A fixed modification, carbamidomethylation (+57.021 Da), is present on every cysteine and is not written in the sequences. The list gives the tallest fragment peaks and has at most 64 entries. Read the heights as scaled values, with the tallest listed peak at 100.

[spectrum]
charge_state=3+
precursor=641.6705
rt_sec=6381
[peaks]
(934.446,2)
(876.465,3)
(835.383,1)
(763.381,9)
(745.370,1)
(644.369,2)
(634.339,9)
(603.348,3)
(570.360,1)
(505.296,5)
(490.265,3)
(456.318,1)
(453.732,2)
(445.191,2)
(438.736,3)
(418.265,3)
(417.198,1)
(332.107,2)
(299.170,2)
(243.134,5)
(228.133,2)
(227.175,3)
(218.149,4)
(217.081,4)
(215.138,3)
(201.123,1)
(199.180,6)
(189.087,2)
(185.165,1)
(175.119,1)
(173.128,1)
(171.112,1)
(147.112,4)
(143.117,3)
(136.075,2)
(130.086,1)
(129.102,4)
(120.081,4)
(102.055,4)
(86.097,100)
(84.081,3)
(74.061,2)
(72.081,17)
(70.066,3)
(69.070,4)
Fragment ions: y1 +K = 147.112 | y1^2 = 74.061 | y2 +A = 218.149 | y4 +SI = 418.265 | y5 +S = 505.296 | y6 +E = 634.339 | y7 +E = 763.381 | y8 +I = 876.465 | y8^2 = 438.736 | b2 +TD = 217.081 | b3 +D = 332.107 | b4 +I = 445.191 | b7 +KDF = 835.383 | b8 +V = 934.446 | y1-H2O = 129.102 | y1-NH3 = 130.086 | y2-NH3 = 201.123 | y7-H2O = 745.370 | a2 = 189.087 | a4 = 417.198 | int II-CO = 199.180 | int IE-CO = 215.138 | int II = 227.175 | int IE = 243.134 | int KDFV = 490.265 | V immonium = 72.081 | K-NH3 immonium = 84.081 | L/I immonium = 86.097 | E immonium = 102.055 | F immonium = 120.081
Top hit: TDDIKDFVIIEESSIAK
How sure: secure, 99%
Modifications: none
Precursor error: +0.6 ppm
Intensity explained: 88%
Source protein: Alanine--tRNA ligase (ALA1, J9VWG2)
Location: 784-800
Measured neutral mass: 1921.990 Da
Order taken from the database: T1-D2, K5-F7, S14-I15

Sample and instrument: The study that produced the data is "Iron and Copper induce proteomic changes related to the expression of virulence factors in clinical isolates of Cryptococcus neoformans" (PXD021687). The sample material stems from Cryptococcus neoformans VNI. Recorded for this sample: strain: clinical isolate 2807 (VNI); material: cytoplasmic protein extract of yeast cells; medium: minimal medium. The protease used was trypsin. Instrument used: Q Exactive HF.